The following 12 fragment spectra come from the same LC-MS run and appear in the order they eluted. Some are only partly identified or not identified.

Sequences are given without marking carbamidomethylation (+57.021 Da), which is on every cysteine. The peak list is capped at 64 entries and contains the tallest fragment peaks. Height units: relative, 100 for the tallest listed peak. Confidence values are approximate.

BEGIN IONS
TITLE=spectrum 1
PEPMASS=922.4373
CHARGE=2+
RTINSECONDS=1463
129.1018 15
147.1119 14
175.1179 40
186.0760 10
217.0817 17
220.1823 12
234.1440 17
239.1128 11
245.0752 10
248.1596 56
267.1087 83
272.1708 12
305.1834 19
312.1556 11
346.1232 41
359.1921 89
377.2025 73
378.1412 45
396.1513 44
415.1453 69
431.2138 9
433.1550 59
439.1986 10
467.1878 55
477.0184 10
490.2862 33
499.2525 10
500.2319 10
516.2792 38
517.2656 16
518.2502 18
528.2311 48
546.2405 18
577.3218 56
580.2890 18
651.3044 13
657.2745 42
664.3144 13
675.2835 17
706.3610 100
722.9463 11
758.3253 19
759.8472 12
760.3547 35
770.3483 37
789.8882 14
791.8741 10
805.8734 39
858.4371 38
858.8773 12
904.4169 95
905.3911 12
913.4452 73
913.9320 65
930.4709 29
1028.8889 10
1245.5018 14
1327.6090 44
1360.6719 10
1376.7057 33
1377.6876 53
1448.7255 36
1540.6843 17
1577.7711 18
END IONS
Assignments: [(147.1119, "y(1)"), (234.1440, "y(2)"), (305.1834, "y(3)"), (517.2656, "y(5)"), (930.4709, "y(9)"), (1377.6876, "y(13)"), (1448.7255, "y(14)"), (1577.7711, "y(15)"), (267.1087, "b(2)"), (396.1513, "b(3)"), (467.1878, "b(4)"), (758.3253, "b(7)"), (1327.6090, "b(12)"), (664.3144, "b(12)^2"), (770.3483, "b(14)^2"), (805.8734, "b(15)^2"), (129.1018, "y(1)-H2O"), (499.2525, "y(5)-H2O"), (500.2319, "y(5)-NH3"), (1360.6719, "y(13)-NH3"), (378.1412, "b(3)-H2O"), (546.2405, "b(5)-H2O"), (239.1128, "a(2)"), (913.4452, "parent-H2O^2"), (913.9320, "parent-NH3^2")]
Top hit: HEEAPGHRPTTNPN[+0.9840]ASK
Reliability: very likely
Could also be: none
Modifications: deamidation on N14; Source protein: Cysteine and glycine-rich protein 1 (Csrp1, P97315); Protein positions: 92-108; Precursor neutral mass: 1842.860 Da

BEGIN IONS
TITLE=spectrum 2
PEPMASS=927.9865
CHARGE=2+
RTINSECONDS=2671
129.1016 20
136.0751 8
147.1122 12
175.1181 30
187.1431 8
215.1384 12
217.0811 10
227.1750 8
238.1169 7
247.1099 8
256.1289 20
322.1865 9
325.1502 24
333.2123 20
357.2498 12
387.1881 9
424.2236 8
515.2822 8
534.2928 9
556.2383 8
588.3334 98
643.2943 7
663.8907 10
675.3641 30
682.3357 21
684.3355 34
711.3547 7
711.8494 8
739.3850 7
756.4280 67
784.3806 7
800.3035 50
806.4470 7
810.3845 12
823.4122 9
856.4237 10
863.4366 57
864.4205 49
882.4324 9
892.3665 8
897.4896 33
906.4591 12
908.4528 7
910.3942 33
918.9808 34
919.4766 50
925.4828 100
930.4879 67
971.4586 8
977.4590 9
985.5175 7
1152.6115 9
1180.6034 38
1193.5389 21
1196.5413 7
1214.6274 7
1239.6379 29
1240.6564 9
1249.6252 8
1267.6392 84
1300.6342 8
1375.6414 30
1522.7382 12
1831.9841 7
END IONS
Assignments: [(147.1122, "y(1)"), (333.2123, "y(3)"), (588.3334, "y(6)"), (675.3641, "y(7)"), (930.4879, "y(10)"), (515.2822, "y(11)^2"), (739.3850, "b(8)"), (925.4828, "b(10)"), (1180.6034, "b(13)"), (1267.6392, "b(14)"), (711.3547, "b(16)^2"), (129.1016, "y(1)-H2O"), (908.4528, "b(10)-NH3"), (1249.6252, "b(14)-H2O"), (897.4896, "a(10)"), (1152.6115, "a(13)"), (1239.6379, "a(14)"), (918.9808, "parent-H2O^2"), (919.4766, "parent-NH3^2"), (238.1169, "int. PAS-H2O"), (256.1289, "int. PAS")]
Top hit: TQGR[+14.0157]GGPASVPSASPGTSVK
Reliability: long shot
Could also be: none
Precursor neutral mass: 1853.958 Da

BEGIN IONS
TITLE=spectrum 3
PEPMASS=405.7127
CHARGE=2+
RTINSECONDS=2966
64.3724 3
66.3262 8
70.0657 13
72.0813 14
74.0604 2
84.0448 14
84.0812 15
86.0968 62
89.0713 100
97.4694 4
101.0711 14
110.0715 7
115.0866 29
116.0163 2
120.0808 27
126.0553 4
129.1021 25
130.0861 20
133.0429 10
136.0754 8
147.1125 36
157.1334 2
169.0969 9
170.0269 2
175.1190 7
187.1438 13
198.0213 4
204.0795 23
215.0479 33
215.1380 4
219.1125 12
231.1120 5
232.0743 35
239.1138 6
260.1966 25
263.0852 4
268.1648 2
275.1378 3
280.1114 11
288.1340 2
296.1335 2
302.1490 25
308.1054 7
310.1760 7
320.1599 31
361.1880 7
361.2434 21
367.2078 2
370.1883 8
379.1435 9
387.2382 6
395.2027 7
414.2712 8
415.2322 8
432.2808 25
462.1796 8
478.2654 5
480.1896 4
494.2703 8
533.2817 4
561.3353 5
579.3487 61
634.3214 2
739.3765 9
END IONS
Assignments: [(147.1125, "y(1)"), (260.1966, "y(2)"), (361.2434, "y(3)"), (432.2808, "y(4)"), (579.3487, "y(5)"), (739.3765, "y(6)"), (232.0743, "b(2)"), (379.1435, "b(3)"), (129.1021, "y(1)-H2O"), (130.0861, "y(1)-NH3"), (414.2712, "y(4)-H2O"), (561.3353, "y(5)-H2O"), (361.1880, "y(6)-H2O^2"), (204.0795, "a(2)"), (187.1438, "int. TI-CO"), (215.1380, "int. TI"), (219.1125, "int. FA"), (280.1114, "int. CF-CO"), (302.1490, "int. FAT-H2O"), (308.1054, "int. CF"), (320.1599, "int. FAT"), (480.1896, "int. CFAT"), (74.0604, "imm. T"), (84.0812, "imm. K-NH3"), (86.0968, "imm. L/I"), (120.0808, "imm. F"), (133.0429, "imm. C(cam)")]
Top hit: ACFATIK
Reliability: near certain
Could also be: none
Modifications: only the fixed ones; Source protein: Isocitrate dehydrogenase [NAD] subunit alpha, mitochondrial (Idh3a, Q9D6R2); Protein positions: 330-336; Precursor neutral mass: 809.411 Da

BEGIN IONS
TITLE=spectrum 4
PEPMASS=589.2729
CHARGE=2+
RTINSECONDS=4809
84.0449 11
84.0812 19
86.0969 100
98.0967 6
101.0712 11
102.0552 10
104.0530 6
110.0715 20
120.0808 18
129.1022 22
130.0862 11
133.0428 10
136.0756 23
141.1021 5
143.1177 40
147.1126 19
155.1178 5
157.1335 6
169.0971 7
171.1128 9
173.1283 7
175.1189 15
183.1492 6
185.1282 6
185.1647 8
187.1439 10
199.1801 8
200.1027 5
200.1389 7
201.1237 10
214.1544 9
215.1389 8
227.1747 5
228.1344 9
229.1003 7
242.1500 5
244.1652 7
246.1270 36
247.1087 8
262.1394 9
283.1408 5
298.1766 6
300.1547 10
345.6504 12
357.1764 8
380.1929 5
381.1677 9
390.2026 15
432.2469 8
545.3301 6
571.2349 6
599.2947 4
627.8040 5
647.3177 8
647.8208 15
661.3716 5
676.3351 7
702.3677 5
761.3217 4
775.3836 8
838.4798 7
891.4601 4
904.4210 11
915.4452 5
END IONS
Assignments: [(147.1126, "y(1)"), (262.1394, "y(2)"), (432.2469, "y(4)"), (545.3301, "y(5)"), (775.3836, "y(7)"), (904.4210, "y(8)"), (129.1022, "y(1)-H2O"), (130.0862, "y(1)-NH3"), (133.0428, "a(1)"), (246.1270, "a(2)"), (84.0449, "imm. E-H2O"), (84.0812, "imm. K-NH3"), (86.0969, "imm. L/I"), (102.0552, "imm. E")]
Top hit: CLEDN[+0.9840]LGIDK
Reliability: very likely
Could also be: none
Modifications: deamidation on N5; Precursor neutral mass: 1176.531 Da

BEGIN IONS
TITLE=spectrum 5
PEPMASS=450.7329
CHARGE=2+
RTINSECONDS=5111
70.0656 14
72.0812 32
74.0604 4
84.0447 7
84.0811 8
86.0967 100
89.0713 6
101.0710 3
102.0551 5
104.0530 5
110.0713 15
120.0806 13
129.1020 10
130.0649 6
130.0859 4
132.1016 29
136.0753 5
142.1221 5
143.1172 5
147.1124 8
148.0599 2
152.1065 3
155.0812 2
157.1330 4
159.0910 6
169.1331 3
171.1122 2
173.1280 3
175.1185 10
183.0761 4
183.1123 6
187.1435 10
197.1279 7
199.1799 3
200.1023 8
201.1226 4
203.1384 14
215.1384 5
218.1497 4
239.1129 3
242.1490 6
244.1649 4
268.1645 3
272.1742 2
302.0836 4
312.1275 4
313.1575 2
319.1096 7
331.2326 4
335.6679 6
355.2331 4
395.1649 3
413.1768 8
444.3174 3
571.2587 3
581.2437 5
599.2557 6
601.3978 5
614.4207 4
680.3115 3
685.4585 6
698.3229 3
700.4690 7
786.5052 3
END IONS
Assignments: [(132.1016, "y(1)"), (203.1384, "y(2)"), (312.1275, "b(3)"), (413.1768, "b(4)"), (599.2557, "b(5)"), (698.3229, "b(6)"), (395.1649, "b(4)-H2O"), (581.2437, "b(5)-H2O"), (680.3115, "b(6)-H2O"), (571.2587, "a(5)"), (143.1172, "int. VA-CO"), (171.1122, "int. VA"), (239.1129, "int. HT"), (72.0812, "imm. V"), (74.0604, "imm. T"), (86.0967, "imm. L/I"), (110.0713, "imm. H"), (159.0910, "imm. W")]
Top hit: SSHTWVAL
Reliability: near certain
Could also be: none
Modifications: none; Source protein: Sodium/potassium-transporting ATPase subunit alpha-3 (Atp1a3, Q6PIC6); Protein positions: 404-411; Precursor neutral mass: 899.451 Da

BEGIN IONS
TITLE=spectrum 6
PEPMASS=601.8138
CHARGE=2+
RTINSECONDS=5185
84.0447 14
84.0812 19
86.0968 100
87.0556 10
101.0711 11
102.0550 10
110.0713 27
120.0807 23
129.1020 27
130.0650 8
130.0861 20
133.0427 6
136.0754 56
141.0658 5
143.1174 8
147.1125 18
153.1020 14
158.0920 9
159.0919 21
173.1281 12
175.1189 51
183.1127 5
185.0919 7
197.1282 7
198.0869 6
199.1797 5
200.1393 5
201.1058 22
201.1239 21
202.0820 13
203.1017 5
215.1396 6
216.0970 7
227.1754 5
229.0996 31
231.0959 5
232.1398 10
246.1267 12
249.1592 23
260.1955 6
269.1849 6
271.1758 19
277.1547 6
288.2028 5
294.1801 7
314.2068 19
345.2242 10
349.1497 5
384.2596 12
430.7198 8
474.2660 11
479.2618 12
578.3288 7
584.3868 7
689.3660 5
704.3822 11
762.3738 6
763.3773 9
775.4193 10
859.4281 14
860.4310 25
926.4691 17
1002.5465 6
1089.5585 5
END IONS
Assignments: [(147.1125, "y(1)"), (294.1801, "y(2)"), (479.2618, "y(4)"), (578.3288, "y(5)"), (926.4691, "y(8)"), (277.1547, "b(2)"), (129.1020, "y(1)-H2O"), (130.0861, "y(1)-NH3"), (689.3660, "y(6)-NH3"), (763.3773, "b(7)-H2O"), (249.1592, "a(2)"), (349.1497, "int. GYQ"), (84.0447, "imm. Q-NH3"), (84.0812, "imm. K-NH3"), (86.0968, "imm. L/I"), (101.0711, "imm. Q"), (120.0807, "imm. F"), (136.0754, "imm. Y")]
Top hit: LYGYQVGQFK
Reliability: likely
Could also be: none
Precursor neutral mass: 1201.613 Da

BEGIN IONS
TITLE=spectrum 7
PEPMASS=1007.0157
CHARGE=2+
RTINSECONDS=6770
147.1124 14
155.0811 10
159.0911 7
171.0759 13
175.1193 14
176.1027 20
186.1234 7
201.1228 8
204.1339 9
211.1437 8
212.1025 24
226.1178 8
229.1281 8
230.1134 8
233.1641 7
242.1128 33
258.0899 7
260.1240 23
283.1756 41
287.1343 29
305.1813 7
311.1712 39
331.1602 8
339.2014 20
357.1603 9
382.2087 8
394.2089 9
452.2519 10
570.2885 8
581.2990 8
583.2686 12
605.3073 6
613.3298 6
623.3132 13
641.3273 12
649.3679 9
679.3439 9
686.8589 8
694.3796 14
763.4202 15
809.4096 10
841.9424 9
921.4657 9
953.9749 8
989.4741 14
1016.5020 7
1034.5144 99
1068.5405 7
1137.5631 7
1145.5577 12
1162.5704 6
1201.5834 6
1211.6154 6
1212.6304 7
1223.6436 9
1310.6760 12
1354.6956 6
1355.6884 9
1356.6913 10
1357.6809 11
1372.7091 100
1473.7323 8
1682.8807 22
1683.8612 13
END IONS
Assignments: no ion series assigned
Top hit: no peptide assigned
Precursor neutral mass: 2012.017 Da

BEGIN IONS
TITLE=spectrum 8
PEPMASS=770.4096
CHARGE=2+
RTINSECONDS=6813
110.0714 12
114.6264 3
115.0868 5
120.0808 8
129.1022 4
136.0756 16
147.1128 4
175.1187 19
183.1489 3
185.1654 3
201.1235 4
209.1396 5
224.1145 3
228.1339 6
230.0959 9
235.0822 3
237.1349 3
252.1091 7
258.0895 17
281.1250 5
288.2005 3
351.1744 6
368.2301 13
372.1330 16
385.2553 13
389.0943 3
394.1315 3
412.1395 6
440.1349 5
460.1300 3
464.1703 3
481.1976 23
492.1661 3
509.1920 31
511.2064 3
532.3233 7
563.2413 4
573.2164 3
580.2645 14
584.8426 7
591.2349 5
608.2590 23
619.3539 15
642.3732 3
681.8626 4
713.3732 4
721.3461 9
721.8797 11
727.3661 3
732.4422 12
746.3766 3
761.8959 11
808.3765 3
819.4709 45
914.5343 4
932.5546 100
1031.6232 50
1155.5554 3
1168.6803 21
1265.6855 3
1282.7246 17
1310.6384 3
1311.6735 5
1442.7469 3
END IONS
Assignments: [(175.1187, "y(1)"), (288.2005, "y(2)"), (385.2553, "y(3)"), (532.3233, "y(4)"), (619.3539, "y(5)"), (732.4422, "y(6)"), (819.4709, "y(7)"), (932.5546, "y(8)"), (1031.6232, "y(9)"), (1168.6803, "y(10)"), (584.8426, "y(10)^2"), (1282.7246, "y(11)"), (1442.7469, "y(12)"), (721.8797, "y(12)^2"), (258.0895, "b(2)"), (372.1330, "b(3)"), (509.1920, "b(4)"), (608.2590, "b(5)"), (721.3461, "b(6)"), (808.3765, "b(7)"), (1155.5554, "b(10)"), (368.2301, "y(3)-NH3"), (713.3732, "y(12)-NH3^2"), (492.1661, "b(4)-NH3"), (591.2349, "b(5)-NH3"), (230.0959, "a(2)"), (481.1976, "a(4)"), (580.2645, "a(5)"), (761.8959, "parent-NH3^2"), (201.1235, "int. LS"), (209.1396, "int. HV-CO"), (224.1145, "int. NH-CO"), (237.1349, "int. HV"), (252.1091, "int. NH"), (351.1744, "int. NHV"), (412.1395, "int. CNH"), (511.2064, "int. CNHV"), (110.0714, "imm. H"), (120.0808, "imm. F")]
Top hit: PCNHVLSLSFPIR
Reliability: near certain
Could also be: none
Modifications: only the fixed ones; Source protein: Glutamate dehydrogenase 1, mitochondrial (Glud1, P26443); Protein positions: 111-123; Precursor neutral mass: 1538.805 Da

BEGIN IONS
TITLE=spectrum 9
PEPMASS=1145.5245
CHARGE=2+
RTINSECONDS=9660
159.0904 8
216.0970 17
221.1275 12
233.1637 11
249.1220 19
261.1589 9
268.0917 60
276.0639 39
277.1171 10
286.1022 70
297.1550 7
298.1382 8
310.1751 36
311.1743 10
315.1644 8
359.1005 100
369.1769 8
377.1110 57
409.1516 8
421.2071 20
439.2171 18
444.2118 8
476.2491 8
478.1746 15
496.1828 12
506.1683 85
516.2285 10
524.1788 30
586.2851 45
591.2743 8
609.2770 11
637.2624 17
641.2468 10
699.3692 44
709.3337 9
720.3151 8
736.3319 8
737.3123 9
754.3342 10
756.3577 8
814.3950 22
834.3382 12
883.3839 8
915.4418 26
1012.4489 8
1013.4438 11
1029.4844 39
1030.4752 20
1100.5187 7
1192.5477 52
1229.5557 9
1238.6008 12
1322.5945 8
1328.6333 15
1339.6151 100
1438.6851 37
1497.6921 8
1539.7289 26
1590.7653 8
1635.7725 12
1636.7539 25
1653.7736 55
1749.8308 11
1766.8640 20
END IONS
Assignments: [(310.1751, "y(2)"), (439.2171, "y(3)"), (586.2851, "y(4)"), (699.3692, "y(5)"), (814.3950, "y(6)"), (915.4418, "y(7)"), (1029.4844, "y(8)"), (1192.5477, "y(9)"), (1339.6151, "y(10)"), (1438.6851, "y(11)"), (1539.7289, "y(12)"), (1653.7736, "y(13)"), (1766.8640, "y(14)"), (276.0639, "b(2)"), (377.1110, "b(3)"), (524.1788, "b(4)"), (637.2624, "b(5)"), (421.2071, "y(3)-H2O"), (1322.5945, "y(10)-NH3"), (1635.7725, "y(13)-H2O"), (1636.7539, "y(13)-NH3"), (1749.8308, "y(14)-NH3"), (359.1005, "b(3)-H2O"), (506.1683, "b(4)-H2O"), (834.3382, "b(7)-H2O"), (496.1828, "a(4)"), (216.0970, "int. NT"), (221.1275, "int. TF-CO"), (233.1637, "int. FI-CO"), (249.1220, "int. TF"), (261.1589, "int. FI"), (277.1171, "int. FE"), (297.1550, "int. NTV-H2O"), (315.1644, "int. NTV"), (409.1516, "int. CTF"), (476.2491, "int. TFIN")]
Top hit: N[+0.9840]CTFINTVFYNTDLFEYK
Reliability: near certain
Could also be: none
Modifications: deamidation on N1; Source protein: Synaptic vesicle glycoprotein 2A (Sv2a, Q9JIS5); Protein positions: 548-565; Precursor neutral mass: 2289.034 Da

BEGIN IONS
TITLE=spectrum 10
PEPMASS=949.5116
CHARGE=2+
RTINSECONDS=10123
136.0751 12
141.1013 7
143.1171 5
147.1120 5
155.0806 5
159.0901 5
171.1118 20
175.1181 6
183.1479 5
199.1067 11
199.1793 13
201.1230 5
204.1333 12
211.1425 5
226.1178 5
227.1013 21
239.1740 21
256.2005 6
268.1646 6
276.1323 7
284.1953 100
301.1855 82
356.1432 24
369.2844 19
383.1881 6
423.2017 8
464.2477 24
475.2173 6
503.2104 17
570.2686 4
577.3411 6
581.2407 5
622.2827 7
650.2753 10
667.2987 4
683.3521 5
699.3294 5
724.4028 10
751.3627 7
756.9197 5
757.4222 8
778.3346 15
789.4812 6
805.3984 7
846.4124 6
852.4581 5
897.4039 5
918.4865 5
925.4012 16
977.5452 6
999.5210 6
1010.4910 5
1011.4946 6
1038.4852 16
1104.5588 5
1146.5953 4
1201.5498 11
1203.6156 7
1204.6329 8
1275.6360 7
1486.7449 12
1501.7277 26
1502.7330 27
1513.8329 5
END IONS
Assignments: no ion series assigned
Top hit: none found
Precursor neutral mass: 1897.009 Da

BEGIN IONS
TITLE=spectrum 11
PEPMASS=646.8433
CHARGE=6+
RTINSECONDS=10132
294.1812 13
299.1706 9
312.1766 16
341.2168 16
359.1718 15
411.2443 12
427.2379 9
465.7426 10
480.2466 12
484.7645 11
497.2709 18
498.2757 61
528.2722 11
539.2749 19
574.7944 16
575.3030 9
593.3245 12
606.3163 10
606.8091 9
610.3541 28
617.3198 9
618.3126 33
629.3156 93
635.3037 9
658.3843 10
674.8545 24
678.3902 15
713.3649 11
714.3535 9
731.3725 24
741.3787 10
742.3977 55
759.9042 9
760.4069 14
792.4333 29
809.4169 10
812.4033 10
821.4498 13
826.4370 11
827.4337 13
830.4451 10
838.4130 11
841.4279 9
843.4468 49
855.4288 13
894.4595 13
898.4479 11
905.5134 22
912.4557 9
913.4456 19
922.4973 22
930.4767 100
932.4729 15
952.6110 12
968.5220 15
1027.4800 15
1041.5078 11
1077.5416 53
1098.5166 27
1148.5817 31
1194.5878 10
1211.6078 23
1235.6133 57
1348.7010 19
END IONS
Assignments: [(312.1766, "y(2)"), (411.2443, "y(3)"), (498.2757, "y(4)"), (629.3156, "y(5)"), (742.3977, "y(6)"), (843.4468, "y(7)"), (930.4767, "y(8)"), (465.7426, "y(8)^2"), (1077.5416, "y(9)"), (539.2749, "y(9)^2"), (1148.5817, "y(10)"), (574.7944, "y(10)^2"), (1235.6133, "y(11)"), (618.3126, "y(11)^2"), (1348.7010, "y(12)"), (674.8545, "y(12)^2"), (759.9042, "y(14)^2"), (617.3198, "b(6)"), (731.3725, "b(7)"), (913.4456, "y(8)-NH3"), (713.3649, "b(7)-H2O"), (826.4370, "b(8)-H2O"), (299.1706, "int. ANL"), (341.2168, "int. NLL"), (359.1718, "int. NLM"), (497.2709, "int. PLTAN"), (610.3541, "int. PLTANL"), (760.4069, "y(14)^2 iso1"), (827.4337, "b(8)-H2O iso1")]
Top hit: FSPLTANLMNLLAENGRLGNTQGIISAFSTIMSVHR selected as M+2
Reliability: likely
Could also be: FSPLTANLMNLLAEN[+0.9840]GRLGNTQGIISAFSTIMSVHR selected as M+1 (long shot)
Deamidation and a 13C precursor both add about 1 Da.
Precursor neutral mass: 3875.016 Da (M+2 peak)

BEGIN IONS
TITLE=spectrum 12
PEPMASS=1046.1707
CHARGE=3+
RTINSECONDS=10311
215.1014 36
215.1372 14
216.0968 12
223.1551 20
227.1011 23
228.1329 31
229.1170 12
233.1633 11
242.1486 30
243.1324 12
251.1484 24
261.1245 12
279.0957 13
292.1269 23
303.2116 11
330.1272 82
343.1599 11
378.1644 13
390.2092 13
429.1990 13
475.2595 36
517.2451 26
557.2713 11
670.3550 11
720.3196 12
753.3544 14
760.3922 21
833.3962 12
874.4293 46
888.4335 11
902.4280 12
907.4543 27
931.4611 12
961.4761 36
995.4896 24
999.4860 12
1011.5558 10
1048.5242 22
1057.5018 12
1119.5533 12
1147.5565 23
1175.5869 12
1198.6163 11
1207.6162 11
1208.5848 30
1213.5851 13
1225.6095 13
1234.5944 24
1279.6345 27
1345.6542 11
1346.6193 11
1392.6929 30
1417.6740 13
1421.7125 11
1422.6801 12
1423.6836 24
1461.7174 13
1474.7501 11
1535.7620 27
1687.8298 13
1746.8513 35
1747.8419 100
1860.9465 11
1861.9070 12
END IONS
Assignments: [(303.2116, "y(2)"), (475.2595, "y(4)"), (753.3544, "y(6)"), (995.4896, "y(8)"), (1208.5848, "y(11)"), (1279.6345, "y(12)"), (1392.6929, "y(13)"), (1747.8419, "y(16)"), (874.4293, "y(16)^2"), (1860.9465, "y(17)"), (1461.7174, "y(26)^2"), (215.1014, "b(2)"), (330.1272, "b(3)"), (429.1990, "b(4)"), (1345.6542, "y(24)-H2O^2"), (242.1486, "int. IAG"), (343.1599, "int. DVQ")]
Top hit: DVDVQIDQEAYLPEEIAGGVEIYN[+0.9840]GDRK
Reliability: very likely
Could also be: none
Modifications: deamidation on N24; Source protein: V-type proton ATPase subunit E 1 (Atp6v1e1, P50518); Protein positions: 162-189; Precursor neutral mass: 3135.490 Da

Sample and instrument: The sample material stems from Mus musculus. Sample conditions: genotype: wild type. The proteins were cleaved with trypsin. These are HCD spectra acquired on Q Exactive Plus.